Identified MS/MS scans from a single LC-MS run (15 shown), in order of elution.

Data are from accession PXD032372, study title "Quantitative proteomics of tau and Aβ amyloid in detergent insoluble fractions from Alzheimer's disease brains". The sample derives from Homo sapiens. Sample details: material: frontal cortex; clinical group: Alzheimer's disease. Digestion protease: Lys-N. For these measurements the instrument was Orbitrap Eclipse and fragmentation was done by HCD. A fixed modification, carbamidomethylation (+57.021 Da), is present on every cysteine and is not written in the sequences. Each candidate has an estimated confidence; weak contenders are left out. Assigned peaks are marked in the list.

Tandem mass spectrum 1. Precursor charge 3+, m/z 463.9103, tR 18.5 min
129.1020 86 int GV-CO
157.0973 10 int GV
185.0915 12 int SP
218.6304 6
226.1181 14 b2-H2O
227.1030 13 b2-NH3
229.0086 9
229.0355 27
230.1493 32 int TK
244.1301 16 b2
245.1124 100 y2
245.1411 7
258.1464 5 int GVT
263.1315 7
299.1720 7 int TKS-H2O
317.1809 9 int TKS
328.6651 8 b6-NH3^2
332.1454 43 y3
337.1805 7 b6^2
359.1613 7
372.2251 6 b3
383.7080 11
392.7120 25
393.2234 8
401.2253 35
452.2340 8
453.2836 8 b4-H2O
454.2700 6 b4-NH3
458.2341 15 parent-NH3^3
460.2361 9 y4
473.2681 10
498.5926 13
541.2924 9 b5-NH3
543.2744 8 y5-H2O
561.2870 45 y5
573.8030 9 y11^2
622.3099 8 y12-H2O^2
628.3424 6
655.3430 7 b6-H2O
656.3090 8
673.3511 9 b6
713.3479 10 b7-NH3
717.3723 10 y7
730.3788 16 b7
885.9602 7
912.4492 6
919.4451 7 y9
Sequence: KDKVSDGVTKSPE
Reliability: 99%
Protein: Microtubule-associated protein 2 (MAP2, P11137); Species: Homo sapiens; Observed mass: 1388.709 Da

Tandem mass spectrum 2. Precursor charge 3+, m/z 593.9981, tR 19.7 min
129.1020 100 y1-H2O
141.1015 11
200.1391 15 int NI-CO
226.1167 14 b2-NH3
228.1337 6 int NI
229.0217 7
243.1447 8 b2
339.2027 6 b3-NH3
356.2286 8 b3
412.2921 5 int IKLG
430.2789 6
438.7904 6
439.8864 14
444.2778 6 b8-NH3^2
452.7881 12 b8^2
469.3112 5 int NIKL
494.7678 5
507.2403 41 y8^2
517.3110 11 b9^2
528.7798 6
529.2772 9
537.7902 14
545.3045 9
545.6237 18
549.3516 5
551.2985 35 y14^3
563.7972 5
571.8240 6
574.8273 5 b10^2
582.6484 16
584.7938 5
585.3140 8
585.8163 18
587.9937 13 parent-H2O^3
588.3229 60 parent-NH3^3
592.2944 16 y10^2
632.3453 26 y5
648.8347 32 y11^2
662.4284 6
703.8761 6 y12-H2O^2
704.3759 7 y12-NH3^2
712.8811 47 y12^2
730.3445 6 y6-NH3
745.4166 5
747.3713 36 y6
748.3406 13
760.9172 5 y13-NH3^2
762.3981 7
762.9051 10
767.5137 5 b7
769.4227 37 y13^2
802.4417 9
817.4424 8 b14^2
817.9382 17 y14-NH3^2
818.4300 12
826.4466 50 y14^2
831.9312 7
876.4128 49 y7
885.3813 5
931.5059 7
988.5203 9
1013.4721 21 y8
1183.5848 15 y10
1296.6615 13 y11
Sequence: KNIKLGIHEDSQNRK
Reliability: 99%
Protein: Heat shock protein HSP 90-alpha (HSP90AA1, P07900); Species: Homo sapiens; Observed mass: 1778.972 Da

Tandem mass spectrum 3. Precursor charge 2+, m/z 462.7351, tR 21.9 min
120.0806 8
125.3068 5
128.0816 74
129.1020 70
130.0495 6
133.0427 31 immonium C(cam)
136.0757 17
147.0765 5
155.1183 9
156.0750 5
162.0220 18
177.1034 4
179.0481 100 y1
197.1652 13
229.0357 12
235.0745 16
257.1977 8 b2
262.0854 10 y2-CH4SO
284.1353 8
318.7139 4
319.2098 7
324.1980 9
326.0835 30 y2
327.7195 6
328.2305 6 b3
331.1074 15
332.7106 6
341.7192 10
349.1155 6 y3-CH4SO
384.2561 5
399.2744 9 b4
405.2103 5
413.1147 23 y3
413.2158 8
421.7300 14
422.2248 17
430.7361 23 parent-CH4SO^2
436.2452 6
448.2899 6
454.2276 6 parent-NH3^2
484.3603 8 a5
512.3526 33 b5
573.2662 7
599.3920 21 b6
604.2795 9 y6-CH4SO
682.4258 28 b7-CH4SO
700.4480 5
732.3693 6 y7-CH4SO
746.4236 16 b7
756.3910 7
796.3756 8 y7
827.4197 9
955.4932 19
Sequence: KKAALSM[Oxidation]C
Reliability: 99%
Protein: Prostaglandin-H2 D-isomerase (PTGDS, P41222); Species: Homo sapiens; Observed mass: 923.456 Da

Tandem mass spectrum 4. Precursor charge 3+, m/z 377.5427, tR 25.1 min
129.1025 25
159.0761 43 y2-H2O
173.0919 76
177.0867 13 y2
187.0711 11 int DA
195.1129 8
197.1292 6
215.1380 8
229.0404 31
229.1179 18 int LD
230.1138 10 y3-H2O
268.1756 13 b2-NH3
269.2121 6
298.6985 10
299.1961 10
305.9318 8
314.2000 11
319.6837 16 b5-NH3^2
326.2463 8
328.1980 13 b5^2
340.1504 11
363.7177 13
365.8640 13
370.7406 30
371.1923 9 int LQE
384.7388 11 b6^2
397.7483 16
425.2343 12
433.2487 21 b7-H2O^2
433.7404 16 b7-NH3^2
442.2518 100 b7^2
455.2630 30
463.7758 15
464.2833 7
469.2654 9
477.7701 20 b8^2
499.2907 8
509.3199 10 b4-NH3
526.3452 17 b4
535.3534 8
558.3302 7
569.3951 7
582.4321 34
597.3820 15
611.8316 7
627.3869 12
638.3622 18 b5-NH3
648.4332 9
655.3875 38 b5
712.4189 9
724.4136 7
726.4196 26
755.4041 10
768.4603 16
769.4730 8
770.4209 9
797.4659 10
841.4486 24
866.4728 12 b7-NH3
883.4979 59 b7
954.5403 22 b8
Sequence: KRLQELDAAS
Reliability: 99%
Protein: Clathrin light chain B (CLTB, P09497); Species: Homo sapiens; Observed mass: 1129.606 Da

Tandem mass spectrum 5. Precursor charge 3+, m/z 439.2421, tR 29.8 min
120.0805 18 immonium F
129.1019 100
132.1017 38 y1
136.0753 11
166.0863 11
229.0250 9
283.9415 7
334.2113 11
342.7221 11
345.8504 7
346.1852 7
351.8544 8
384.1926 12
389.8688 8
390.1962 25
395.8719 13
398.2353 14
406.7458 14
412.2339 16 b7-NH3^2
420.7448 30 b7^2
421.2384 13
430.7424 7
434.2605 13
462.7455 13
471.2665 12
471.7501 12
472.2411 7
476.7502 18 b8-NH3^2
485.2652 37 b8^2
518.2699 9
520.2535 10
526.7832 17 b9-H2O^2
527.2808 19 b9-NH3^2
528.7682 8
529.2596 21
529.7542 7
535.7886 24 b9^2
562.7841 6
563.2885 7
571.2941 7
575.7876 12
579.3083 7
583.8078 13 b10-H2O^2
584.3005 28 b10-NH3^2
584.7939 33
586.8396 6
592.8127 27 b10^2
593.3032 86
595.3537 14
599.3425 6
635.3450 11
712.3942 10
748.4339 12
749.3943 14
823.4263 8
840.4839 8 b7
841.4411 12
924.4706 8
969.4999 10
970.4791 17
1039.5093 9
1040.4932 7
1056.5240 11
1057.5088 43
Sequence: KSFARIHETNL
Reliability: 90%
Protein: Aconitate hydratase, mitochondrial (ACO2, Q99798); Species: Homo sapiens; Observed mass: 1314.704 Da

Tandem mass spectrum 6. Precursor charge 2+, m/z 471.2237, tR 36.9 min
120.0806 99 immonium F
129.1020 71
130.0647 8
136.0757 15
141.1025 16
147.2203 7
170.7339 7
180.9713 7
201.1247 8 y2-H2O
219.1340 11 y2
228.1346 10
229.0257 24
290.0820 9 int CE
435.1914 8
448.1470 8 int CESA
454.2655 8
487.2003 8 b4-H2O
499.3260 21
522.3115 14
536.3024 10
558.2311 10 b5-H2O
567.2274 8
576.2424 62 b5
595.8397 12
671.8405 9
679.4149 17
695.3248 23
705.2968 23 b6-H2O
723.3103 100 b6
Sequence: KCESAFLS
Reliability: 90%
Protein: Large ribosomal subunit protein eL24 (RPL24, P83731); Species: Homo sapiens; Observed mass: 940.433 Da

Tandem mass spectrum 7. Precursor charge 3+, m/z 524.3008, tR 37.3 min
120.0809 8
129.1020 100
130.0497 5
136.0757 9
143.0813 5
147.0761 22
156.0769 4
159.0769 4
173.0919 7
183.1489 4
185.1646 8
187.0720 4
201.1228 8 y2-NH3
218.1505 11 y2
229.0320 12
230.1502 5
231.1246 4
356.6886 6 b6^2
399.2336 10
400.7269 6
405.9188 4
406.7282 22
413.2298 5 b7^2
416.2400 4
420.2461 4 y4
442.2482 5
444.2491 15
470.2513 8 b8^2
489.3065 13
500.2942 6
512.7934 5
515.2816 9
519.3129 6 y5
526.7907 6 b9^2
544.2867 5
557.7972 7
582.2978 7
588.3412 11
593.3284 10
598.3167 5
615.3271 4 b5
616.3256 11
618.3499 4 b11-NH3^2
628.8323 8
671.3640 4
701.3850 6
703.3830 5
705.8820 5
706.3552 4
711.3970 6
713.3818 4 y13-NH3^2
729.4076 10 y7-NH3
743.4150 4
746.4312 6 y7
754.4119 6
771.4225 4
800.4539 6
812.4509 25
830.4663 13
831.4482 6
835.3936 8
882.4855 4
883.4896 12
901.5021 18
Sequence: KDRQSPINIVTTKA
Reliability: 90%
Protein: Carbonic anhydrase 4 (CA4, P22748); Species: Homo sapiens; Observed mass: 1569.881 Da

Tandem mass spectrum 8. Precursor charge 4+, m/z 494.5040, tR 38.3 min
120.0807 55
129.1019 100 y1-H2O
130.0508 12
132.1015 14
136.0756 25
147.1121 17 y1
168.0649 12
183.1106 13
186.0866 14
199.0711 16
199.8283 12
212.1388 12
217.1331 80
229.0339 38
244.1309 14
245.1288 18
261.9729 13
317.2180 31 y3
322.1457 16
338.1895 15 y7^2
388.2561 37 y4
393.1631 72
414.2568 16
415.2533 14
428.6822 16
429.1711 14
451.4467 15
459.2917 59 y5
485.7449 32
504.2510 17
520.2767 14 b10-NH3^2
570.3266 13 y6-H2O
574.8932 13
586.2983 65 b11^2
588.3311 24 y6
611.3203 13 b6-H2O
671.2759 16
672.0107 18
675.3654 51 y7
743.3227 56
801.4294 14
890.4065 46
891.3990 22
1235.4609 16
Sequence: KEGGKELLSNDESEAAGLK
Reliability: 90%
Protein: PH and SEC7 domain-containing protein 3 (PSD3, Q9NYI0); Species: Homo sapiens; Observed mass: 1973.987 Da

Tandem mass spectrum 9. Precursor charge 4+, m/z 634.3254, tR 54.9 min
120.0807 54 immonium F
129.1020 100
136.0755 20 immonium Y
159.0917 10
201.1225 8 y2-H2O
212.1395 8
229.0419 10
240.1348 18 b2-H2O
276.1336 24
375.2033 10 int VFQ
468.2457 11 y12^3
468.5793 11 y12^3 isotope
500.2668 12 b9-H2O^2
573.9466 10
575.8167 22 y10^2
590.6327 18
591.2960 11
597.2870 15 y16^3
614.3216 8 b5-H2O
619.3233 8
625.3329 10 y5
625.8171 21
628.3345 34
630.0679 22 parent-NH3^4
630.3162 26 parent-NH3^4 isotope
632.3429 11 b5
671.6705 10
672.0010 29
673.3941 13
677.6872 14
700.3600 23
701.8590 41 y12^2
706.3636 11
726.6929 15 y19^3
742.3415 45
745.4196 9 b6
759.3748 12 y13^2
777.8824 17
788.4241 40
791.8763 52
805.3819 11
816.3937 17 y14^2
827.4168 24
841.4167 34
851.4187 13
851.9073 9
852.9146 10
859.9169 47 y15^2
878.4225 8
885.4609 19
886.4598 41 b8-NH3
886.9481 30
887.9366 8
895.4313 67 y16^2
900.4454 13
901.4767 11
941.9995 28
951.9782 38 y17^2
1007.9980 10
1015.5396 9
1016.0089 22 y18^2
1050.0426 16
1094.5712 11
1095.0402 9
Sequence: KEVFQIASNDHDAAINRYSRLS
Reliability: 90%
Protein: DCC-interacting protein 13-alpha (APPL1, Q9UKG1); Species: Homo sapiens; Observed mass: 2533.272 Da

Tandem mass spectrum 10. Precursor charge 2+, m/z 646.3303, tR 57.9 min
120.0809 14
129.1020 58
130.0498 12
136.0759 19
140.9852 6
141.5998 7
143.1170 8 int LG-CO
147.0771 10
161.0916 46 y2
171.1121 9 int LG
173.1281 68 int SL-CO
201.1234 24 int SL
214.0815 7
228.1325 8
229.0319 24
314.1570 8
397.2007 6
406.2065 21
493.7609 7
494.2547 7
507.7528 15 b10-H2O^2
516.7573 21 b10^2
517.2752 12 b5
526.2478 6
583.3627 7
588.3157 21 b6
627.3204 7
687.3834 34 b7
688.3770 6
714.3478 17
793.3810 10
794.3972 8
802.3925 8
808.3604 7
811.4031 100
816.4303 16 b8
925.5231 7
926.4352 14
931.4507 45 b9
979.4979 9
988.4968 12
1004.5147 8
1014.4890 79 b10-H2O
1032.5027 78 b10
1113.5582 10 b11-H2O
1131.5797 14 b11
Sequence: KSLGMAVEDTVAA
Reliability: 99%
Protein: Ketimine reductase mu-crystallin (CRYM, Q14894); Species: Homo sapiens; Observed mass: 1290.646 Da

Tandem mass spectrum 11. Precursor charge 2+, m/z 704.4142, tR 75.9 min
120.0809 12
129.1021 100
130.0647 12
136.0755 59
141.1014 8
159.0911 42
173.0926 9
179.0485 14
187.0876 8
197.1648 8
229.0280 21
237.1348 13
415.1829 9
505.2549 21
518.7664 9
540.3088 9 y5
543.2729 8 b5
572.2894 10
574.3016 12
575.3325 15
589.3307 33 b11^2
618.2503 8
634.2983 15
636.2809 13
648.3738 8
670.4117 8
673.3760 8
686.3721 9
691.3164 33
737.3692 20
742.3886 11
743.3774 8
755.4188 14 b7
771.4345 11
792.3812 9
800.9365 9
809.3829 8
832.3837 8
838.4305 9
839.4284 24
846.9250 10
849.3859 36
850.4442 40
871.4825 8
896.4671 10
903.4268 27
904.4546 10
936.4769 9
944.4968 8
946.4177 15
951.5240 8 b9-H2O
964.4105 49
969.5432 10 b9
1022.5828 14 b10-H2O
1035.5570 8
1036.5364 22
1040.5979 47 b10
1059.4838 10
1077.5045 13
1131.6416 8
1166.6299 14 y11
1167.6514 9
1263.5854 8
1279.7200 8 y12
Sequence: KLGEDIVITAHVL
Reliability: 90%
Protein: Acyl-coenzyme A thioesterase 13 (ACOT13, Q9NPJ3); Species: Homo sapiens; Observed mass: 1406.814 Da
Likely interfering peptide: KVQAM[Oxidation]YIWIDGTGEGLRC, charge 3, m/z 705.01; its peaks: y1 179.0485, y6 691.3164, y8 849.3859, b7 850.4442, y9 964.4105

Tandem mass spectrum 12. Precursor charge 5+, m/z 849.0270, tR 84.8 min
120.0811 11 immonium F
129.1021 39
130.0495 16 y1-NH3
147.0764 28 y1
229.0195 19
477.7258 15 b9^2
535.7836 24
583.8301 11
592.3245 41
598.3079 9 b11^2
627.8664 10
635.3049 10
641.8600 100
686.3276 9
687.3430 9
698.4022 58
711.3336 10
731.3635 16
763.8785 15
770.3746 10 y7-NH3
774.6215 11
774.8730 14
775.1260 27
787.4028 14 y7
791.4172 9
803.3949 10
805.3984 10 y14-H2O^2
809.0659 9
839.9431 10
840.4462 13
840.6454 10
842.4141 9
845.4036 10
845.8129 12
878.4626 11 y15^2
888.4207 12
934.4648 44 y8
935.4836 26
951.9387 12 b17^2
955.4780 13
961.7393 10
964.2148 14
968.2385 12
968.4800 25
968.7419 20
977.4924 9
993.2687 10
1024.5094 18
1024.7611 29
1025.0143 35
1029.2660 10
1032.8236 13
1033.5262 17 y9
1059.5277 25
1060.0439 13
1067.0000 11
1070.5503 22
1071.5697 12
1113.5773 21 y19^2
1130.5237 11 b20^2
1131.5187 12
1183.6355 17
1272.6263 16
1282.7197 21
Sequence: KACVVHGSDLKDM[Oxidation]TSEQLDEILKNHTEIVFARTSPQQ
Reliability: 90%
Protein: Sodium/potassium-transporting ATPase subunit alpha-2 (ATP1A2, P50993); Species: Homo sapiens; Observed mass: 4240.099 Da

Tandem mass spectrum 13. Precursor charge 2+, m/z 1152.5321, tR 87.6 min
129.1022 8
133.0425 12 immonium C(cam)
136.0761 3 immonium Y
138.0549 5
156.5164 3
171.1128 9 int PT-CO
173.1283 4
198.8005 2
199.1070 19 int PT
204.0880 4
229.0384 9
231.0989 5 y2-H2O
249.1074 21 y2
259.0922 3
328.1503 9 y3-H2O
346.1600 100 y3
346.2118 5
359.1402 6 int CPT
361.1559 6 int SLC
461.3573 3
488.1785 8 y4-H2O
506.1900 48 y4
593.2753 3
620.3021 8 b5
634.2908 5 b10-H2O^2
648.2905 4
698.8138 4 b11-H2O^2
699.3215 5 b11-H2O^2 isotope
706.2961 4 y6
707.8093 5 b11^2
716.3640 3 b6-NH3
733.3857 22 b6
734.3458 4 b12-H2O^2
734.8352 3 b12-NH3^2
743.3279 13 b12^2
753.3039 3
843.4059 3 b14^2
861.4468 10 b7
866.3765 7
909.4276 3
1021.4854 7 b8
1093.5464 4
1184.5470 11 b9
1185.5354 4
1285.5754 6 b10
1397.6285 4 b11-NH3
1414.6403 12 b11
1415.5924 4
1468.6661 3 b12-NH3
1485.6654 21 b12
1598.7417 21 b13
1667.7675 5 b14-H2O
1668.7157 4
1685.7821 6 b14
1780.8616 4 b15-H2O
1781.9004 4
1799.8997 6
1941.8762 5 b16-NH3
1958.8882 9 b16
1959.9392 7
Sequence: KYEQAIQCYTEAISLCPTE
Reliability: 99%
Protein: Mitochondrial import receptor subunit TOM70 (TOMM70, O94826); Species: Homo sapiens; Observed mass: 2303.050 Da

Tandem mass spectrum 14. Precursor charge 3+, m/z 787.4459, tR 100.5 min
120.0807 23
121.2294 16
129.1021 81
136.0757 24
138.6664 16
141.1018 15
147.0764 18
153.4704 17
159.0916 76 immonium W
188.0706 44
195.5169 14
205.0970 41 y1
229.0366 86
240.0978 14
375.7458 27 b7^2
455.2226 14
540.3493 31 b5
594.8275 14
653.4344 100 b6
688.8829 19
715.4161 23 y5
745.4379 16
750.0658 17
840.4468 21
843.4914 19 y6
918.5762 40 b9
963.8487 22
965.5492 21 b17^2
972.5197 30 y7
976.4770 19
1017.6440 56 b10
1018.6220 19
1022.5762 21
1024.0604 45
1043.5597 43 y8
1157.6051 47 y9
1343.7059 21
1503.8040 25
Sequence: KLQAVLPPAVWNAEQQRILW
Reliability: 99%
Protein: SH3-containing GRB2-like protein 3-interacting protein 1 (SGIP1, Q9BQI5); Species: Homo sapiens; Observed mass: 2359.316 Da

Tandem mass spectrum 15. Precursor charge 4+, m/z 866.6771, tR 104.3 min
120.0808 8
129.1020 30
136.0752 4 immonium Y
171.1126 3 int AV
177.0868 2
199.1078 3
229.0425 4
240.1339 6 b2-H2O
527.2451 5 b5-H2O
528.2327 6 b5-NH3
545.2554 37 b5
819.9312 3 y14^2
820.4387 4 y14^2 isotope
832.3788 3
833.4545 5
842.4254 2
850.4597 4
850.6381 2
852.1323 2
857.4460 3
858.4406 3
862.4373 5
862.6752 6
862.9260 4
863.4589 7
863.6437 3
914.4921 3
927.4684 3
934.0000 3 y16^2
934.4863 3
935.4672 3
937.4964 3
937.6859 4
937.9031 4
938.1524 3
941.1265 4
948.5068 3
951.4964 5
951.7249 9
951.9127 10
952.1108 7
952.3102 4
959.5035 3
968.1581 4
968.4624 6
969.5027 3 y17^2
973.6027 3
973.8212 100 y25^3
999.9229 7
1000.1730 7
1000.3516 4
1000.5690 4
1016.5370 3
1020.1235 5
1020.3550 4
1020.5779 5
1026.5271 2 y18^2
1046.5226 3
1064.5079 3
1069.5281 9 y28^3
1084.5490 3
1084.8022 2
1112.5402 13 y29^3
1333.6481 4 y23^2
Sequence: KEATDPRPCEVENAVESWRTSVETALRAYV
Reliability: 90%
Protein: F-actin-capping protein subunit alpha-2 (CAPZA2, P47755); Species: Homo sapiens; Observed mass: 3462.679 Da